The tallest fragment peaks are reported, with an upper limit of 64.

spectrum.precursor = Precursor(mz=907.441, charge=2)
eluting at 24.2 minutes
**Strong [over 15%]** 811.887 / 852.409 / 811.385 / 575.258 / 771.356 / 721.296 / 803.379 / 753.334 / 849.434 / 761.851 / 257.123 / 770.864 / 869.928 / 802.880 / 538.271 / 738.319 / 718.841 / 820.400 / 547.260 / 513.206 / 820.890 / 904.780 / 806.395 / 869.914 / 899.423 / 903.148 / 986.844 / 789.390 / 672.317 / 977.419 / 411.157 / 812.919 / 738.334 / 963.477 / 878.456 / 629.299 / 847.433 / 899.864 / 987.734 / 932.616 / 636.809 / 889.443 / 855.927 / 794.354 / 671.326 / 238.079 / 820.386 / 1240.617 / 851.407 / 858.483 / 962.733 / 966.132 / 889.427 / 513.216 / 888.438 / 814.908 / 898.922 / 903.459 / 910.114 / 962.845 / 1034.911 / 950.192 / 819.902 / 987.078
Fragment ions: 849.434 y9+, 963.477 y10+ +N, 814.908 y16++, 257.123 b3+ +NAA, 575.258 b6+ +GNF, 738.319 b7+ +Y, 851.407 b8+ +I, 770.864 b15++, 820.386 b16++ +V, 869.928 b17++ +V, 806.395 y16-NH3++, 411.157 b5-NH3+, 721.296 b7-NH3+, 761.851 b15-H2O++, 811.385 b16-H2O++, 811.887 b16-NH3++, 547.260 a6+, 898.922 precursor-NH3++, 538.271 internal-NFYI, 820.890 b16++ 13C, 899.423 precursor-NH3++ 13C
Putative IDs:
1. NAAGNFYINDKSTGSVVG, 99%
Mods: none
Calculated monoisotopic mass: 1812.8642 Da
Backbone bonds with an ion: 9 of 17
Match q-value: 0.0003
Protein: Delta-1-pyrroline-5-carboxylate dehydrogenase, mitochondrial (Aldh4a1, Q8CHT0)
Location: 498-515
Precursor neutral mass: 1812.867 Da
Residues whose order the peaks leave open: N1-A2, G4-F6, D10-S15

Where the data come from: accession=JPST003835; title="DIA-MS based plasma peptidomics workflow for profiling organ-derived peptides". Material from Mus musculus was analysed. Recorded for this sample: material: kidney; extract: endogenous peptide extract. Data were acquired on peptides that had not been treated with a protease. Instrument used: timsTOF HT.